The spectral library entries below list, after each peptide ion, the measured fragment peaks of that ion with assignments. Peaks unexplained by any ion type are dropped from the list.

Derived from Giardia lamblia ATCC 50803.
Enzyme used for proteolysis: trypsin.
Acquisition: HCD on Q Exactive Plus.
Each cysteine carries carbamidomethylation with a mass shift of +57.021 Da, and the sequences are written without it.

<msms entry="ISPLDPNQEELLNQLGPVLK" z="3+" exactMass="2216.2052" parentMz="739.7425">
<mass_to_charge>169.134 173.128 183.113 183.149 197.128 200.139 201.123 211.144 212.103 213.087 215.139 228.134 241.082 242.150 242.187 243.108 243.131 254.150 259.090 260.197 280.165 298.175 326.171 340.159 359.265 367.234 411.257 413.204 456.318 469.205 508.276 513.340 526.293 598.245 626.423 665.322 711.329 737.456 754.485 846.465 851.491 868.525 964.585 981.605 994.492 1094.692 1106.520 1123.531 1223.741 1236.614</mass_to_charge>
<abundance>156 213 58 212 78 51 208 183 143 62 133 146 52 60 48 223 56 154 52 441 78 63 930 141 49 72 57 136 475 164 47 1000 242 176 686 74 148 175 192 60 168 866 66 310 54 76 45 304 65 191</abundance>
<ion>"int(PV-CO)" "a2" "b2-H2O" "int(PL-CO)" "int(PV)" "int(LN-CO)" "b2" "int(PL)" "int(PN)" "int(DP)" "int(EL-CO)" "int(LN)" "int(EE-H2O)" "int(QL)" "y2-H2O" "int(NQ)" "int(EL)" "int(GPV)" "int(EE)" "y2" "b3-H2O" "b3" "int(PLD)" "int(PNQ)" "y3" "int(LGPV)" "b4" "int(SPLD)" "y4" "int(PNQE)" "b5-H2O" "y5" "b5" "int(PNQEE)" "y6" "int(PLDPNQ)" "int(PNQEEL)" "y7-NH3" "y7" "y15²⁺" "y8-NH3" "y8" "y9-NH3" "y9" "b9" "y10" "b10-NH3" "b10" "y11" "b11"</ion>
</msms>
Estimated confidence: very strong, 99%

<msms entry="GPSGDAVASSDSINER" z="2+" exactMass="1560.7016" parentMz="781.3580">
<mass_to_charge>127.087 155.081 175.119 224.102 240.134 242.115 258.145 281.124 287.135 299.135 329.181 357.138 396.150 414.160 418.203 428.177 457.206 467.188 485.196 556.274 566.258 584.270 618.322 655.303 724.327 733.342 772.342 772.855 820.379 907.412 960.431 978.449 1077.520 1148.556 1263.577 1320.602 1407.631</mass_to_charge>
<abundance>189 149 127 86 29 94 96 27 25 29 27 136 162 225 70 27 50 76 110 131 79 124 138 53 27 66 31 58 143 415 29 1000 366 206 101 83 79</abundance>
<ion>"a2" "b2" "y1" "b3-H2O" "int(VAS-H2O)" "b3" "int(VAS)" "b4-H2O" "y2-NH3" "b4" "int(AVAS)" "int(PSGD)" "b5-H2O" "b5" "y3" "int(PSGDA)" "a6" "b6-H2O" "b6" "a7" "b7-H2O" "b7" "y5" "b8" "b9-H2O" "y6" "parent-H2O²⁺" "parent-NH3²⁺" "y7" "y8" "y9-H2O" "y9" "y10" "y11" "y12" "y13" "y14"</ion>
</msms>
Estimated confidence: very strong, 99%

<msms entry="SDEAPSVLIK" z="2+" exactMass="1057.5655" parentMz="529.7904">
<mass_to_charge>84.045 84.081 86.097 88.040 102.055 129.102 130.086 147.113 175.071 185.056 203.066 260.197 266.150 284.160 298.139 314.096 316.113 328.720 332.109 373.283 385.135 397.245 403.146 510.330 559.380 656.434 727.472 838.497 856.517</mass_to_charge>
<abundance>102 144 1000 34 178 190 62 153 215 44 504 63 47 74 35 60 59 109 202 68 30 146 38 47 37 394 131 34 107</abundance>
<ion>"Imm-E-H2O" "Imm-K-NH3" "Imm-L/I" "Imm-D" "Imm-E" "y1-H2O" "y1-NH3" "y1" "a2" "b2-H2O" "b2" "y2" "int(PSV-H2O)" "int(PSV)" "int(EAP)" "b3-H2O" "int(DEA)" "y6²⁺" "b3" "y3" "b4-H2O" "int(PSVL)" "b4" "int(PSVLI)" "y5" "y6" "y7" "y8-H2O" "y8"</ion>
</msms>
Estimated confidence: very strong, 99%